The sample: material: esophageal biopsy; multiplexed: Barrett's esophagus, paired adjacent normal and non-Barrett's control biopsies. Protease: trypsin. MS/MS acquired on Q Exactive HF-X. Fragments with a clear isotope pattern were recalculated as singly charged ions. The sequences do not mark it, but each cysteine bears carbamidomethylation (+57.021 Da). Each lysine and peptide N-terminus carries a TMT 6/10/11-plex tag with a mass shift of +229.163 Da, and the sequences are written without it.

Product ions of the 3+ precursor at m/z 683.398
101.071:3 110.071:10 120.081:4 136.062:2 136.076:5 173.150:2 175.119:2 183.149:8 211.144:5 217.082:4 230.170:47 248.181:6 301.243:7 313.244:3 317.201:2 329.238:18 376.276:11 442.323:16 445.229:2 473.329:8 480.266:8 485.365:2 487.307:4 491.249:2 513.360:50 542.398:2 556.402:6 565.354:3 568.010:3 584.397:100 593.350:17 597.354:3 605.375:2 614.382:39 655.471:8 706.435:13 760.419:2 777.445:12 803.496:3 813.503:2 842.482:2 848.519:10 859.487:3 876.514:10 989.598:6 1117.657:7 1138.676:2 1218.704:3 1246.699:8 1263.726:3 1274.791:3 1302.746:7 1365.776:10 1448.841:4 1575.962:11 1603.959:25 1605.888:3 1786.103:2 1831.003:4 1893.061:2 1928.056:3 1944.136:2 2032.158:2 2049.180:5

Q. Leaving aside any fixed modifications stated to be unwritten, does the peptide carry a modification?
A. Modifications to report: none.

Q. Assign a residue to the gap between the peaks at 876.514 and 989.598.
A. Peak-to-peak difference 113.084; matches leucine or isoleucine (L/I), residue mass 113.084.

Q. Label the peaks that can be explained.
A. whole tag at 230.170, b3 at 614.382, b9 at 1603.959, b4 at 777.445, a9 at 1575.962, b5 at 876.514, a5 at 848.519, b8 at 1246.699, b7 at 1117.657, b6 at 989.598, Y immonium at 136.076, y2-H2O at 217.082, b5-NH3 at 859.487, Q immonium at 101.071, b3-NH3 at 597.354, a8 at 1218.704, b4-NH3 at 760.419, y4 at 445.229, int(IDYV) at 491.249

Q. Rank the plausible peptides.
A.
#1 RIDYVLQEKPIES (confidence 99%)

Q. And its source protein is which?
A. Triacylglycerol hydrolase DDHD2 (DDHD2, O94830), residues 658 to 670; number of other genes with the same peptide: 1.

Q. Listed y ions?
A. y4.